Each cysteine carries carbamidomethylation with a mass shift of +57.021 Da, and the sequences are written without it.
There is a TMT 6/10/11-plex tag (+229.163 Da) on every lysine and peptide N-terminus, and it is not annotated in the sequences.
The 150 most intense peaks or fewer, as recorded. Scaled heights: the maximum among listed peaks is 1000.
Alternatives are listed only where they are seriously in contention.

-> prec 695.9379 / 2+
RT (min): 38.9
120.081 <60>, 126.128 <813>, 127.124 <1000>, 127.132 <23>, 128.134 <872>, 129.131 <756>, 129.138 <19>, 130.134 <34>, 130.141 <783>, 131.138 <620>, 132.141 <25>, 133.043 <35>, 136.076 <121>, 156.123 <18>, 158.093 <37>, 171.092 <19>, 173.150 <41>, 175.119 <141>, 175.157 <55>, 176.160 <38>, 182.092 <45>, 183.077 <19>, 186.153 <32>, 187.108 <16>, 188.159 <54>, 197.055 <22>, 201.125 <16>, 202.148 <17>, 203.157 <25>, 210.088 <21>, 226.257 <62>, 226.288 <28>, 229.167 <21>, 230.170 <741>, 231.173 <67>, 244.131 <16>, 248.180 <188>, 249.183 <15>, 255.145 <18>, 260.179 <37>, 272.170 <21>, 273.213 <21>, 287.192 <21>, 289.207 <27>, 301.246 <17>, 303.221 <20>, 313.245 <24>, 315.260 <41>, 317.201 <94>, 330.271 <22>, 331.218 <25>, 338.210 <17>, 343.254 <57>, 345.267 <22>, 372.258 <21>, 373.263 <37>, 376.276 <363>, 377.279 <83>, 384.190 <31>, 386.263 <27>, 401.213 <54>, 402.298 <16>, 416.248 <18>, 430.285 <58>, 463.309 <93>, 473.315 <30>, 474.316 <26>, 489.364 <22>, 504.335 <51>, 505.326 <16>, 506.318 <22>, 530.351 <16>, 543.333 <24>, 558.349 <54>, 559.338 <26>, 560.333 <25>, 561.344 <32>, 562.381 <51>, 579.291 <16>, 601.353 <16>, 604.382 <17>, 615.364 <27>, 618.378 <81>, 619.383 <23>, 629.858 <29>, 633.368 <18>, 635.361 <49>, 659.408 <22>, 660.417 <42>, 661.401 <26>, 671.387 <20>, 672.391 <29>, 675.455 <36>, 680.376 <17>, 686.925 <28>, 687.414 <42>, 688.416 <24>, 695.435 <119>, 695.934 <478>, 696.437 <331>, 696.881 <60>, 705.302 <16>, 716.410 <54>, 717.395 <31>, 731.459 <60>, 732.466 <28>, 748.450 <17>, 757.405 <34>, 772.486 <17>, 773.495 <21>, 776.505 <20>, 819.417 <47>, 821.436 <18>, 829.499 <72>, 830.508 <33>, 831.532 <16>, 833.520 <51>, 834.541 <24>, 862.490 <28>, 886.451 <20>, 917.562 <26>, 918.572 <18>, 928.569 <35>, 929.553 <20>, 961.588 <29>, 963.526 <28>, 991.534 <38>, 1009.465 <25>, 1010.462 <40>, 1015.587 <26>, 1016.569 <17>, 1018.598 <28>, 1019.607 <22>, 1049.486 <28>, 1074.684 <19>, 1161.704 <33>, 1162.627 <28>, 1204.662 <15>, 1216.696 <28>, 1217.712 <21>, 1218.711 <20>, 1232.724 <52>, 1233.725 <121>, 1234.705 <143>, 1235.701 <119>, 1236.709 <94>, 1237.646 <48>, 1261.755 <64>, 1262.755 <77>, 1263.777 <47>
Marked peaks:
tag reporter 126.13
tag reporter 127.12
tag reporter 127.13
tag reporter 128.13
tag reporter 129.13
tag reporter 129.14
tag reporter 130.13
tag reporter 130.14
tag reporter 131.14
tag reporter iso1 132.14
tag ion 230.17
tag ion iso1 231.17
a1 289.21
b1 317.20
y1 376.28
y1 iso1 377.28
a2 402.30
b2 430.29
y2 463.31
a3 530.35
b3 558.35
y3 562.38
b4 615.36
y4 675.46
parent-H2O++ 686.93
parent-NH3++ 687.41
a5 688.42
parent++ 695.93
parent++ iso1 696.44
b5 716.41
y5 776.51
b6 829.50
b6 iso1 830.51
y6 833.52
b7 928.57
y7 961.59
b8 1015.59
y8 1074.68
What it could be: {"SLQGTLVSK": "almost certain, 99%"}
Chemical formula: C56[13C]8H113N13[15N]2O18
Calculated monoisotopic mass: 1389.8597 Da
Cleavages seen: 8 of 8
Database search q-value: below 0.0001
Protein match: Mediator of RNA polymerase II transcription subunit 1 (MED1, Q15648)
Protein's organism: Homo sapiens
Stretches of unproven order: none

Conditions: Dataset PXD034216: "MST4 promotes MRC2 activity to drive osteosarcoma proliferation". The sample was sourced from Homo sapiens. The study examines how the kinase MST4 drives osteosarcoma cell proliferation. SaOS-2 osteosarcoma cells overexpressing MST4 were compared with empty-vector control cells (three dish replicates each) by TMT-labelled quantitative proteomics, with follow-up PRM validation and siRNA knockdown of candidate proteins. Sample conditions: strain: SaOS-2; material: osteosarcoma cells; tmt mix: MST4 overexpression and empty vector control, three replicates each. For digestion, trypsin was used. For these measurements the instrument was Orbitrap Fusion and fragmentation was done by HCD.